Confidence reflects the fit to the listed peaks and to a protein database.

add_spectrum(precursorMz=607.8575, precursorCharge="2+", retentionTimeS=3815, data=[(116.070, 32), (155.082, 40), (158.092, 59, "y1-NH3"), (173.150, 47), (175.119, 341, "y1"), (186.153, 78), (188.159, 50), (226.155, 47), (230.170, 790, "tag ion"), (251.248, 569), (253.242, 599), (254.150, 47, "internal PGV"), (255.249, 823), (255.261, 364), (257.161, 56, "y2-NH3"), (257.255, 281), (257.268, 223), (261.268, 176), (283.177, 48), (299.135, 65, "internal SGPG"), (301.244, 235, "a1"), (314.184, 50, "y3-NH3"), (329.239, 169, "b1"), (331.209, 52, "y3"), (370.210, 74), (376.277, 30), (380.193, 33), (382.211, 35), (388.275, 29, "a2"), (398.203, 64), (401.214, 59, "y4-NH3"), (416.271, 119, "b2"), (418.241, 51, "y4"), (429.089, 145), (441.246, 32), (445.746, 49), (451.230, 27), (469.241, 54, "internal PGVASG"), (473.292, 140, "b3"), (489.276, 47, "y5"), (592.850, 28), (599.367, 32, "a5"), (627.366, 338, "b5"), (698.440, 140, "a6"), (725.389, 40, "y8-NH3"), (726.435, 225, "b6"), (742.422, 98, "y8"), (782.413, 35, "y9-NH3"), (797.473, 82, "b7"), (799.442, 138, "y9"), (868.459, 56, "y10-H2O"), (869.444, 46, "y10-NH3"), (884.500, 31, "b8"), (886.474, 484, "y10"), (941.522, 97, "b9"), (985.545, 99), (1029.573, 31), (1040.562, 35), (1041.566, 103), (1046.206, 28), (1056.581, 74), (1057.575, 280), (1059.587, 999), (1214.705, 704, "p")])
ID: (+229.16)-VSGPGVASGVR
P(correct): 0.99
Modified residues: a TMT 6/10/11-plex tag on the N-terminus | Formula: C49[13C]4H92N15[15N]O16 | Calculated monoisotopic mass: 1213.6982 Da | Error: +1.9 ppm | Bond coverage: 9 of 10 | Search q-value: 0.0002 | From protein: Filamin-B-like (A0A3Q2DPS8) | Species: Cyprinodon variegatus

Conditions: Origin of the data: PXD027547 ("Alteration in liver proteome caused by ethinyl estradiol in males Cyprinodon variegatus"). The biological source of the sample is Cyprinodon variegatus. The sample: run type: fraction series; material: liver; sex: male; TMT mix: 5 ethinyl estradiol 100 ng/L pools and 5 solvent control (DMSO) pools; time: 7 days exposure. Proteolysis was carried out with trypsin. Data were collected on LTQ Orbitrap Elite.